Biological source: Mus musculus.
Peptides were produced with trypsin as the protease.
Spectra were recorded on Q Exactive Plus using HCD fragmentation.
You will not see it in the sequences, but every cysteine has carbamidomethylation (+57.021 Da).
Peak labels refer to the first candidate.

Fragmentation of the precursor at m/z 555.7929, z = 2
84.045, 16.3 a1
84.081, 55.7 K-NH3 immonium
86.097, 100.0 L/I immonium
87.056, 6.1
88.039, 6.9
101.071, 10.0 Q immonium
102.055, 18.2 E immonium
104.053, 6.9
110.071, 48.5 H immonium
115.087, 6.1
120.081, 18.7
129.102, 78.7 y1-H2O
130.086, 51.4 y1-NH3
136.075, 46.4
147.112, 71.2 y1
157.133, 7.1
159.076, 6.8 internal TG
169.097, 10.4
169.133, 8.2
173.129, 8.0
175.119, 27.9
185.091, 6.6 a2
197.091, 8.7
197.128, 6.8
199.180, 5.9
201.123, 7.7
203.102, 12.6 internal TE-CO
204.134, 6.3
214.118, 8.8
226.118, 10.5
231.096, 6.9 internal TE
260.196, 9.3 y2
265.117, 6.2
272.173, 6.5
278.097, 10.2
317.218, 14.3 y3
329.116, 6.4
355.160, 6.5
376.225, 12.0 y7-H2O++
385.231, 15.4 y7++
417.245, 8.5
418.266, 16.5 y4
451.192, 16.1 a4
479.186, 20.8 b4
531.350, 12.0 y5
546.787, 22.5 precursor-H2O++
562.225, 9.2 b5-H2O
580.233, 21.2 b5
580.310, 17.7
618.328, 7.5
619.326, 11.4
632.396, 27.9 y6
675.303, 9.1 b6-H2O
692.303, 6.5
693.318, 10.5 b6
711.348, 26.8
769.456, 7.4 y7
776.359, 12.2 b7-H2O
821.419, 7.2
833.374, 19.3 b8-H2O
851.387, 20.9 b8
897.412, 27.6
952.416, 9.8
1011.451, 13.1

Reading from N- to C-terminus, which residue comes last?
The residue is lysine (K).

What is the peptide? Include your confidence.
(pyro)-QTEHTLTGLK
How sure: 0.99
Could also be: none

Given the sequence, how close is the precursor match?
Using the theoretical m/z of 555.7931, one obtains an error of -0.4 ppm.

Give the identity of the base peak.
The peak at m/z 86.097 is assigned to L/I immonium, which represents the immonium ion of leucine or isoleucine.